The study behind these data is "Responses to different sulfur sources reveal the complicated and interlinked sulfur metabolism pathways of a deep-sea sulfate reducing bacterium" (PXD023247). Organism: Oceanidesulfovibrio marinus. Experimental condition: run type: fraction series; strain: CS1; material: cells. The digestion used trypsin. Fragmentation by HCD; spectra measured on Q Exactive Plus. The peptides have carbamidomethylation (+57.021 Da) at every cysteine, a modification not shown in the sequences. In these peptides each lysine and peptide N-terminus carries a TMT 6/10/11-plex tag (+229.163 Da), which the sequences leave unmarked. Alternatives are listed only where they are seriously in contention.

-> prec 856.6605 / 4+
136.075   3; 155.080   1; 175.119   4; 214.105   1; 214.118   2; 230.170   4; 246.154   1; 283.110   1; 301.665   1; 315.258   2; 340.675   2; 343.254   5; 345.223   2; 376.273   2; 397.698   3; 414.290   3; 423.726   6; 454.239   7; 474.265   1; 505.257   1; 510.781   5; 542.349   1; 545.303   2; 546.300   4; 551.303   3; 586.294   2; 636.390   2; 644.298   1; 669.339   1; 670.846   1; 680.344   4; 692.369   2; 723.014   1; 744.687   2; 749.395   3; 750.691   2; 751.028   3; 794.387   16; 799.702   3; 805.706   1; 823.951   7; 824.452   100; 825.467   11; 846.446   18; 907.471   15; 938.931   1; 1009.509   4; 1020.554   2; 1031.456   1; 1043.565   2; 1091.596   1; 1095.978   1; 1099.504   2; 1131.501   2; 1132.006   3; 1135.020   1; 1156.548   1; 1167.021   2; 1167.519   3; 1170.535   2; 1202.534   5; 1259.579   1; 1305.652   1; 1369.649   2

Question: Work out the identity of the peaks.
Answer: 136.075 imm Y | 175.119 y1+ | 214.118 internal AAA | 230.170 tag ion | 246.154 y2+ | 345.223 y3+ | 423.726 y8++ | 474.265 y4+ | 505.257 y9++ | 545.303 y5+ | 551.303 b3+ | 680.344 b4+ | 692.369 y6+ | 723.014 b18+++ | 749.395 y7+ | 794.387 b5+ | 805.706 b20+++ | 846.446 y8+ | 907.471 b6+ | 1009.509 y9+ | 1020.554 b7+ | 1031.456 y18++ | 1091.596 b8+ | 1095.978 y19++ | 1099.504 y20-CH4SO++ | 1131.501 y20++ | 1132.006 y20++ isotope | 1135.020 y21-CH4SO++ | 1156.548 y10+ | 1167.021 y21++ | 1167.519 y21++ isotope | 1170.535 y22-CH4SO++ | 1202.534 y22++

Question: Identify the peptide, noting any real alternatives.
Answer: {"GTYENLIAAAEGEHHENTTM(ox)YPGFAEVAR": "99%"}

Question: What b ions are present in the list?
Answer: b3, b4, b5, b6, b7, b8, b18 and b20.

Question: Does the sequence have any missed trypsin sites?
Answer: No site was missed.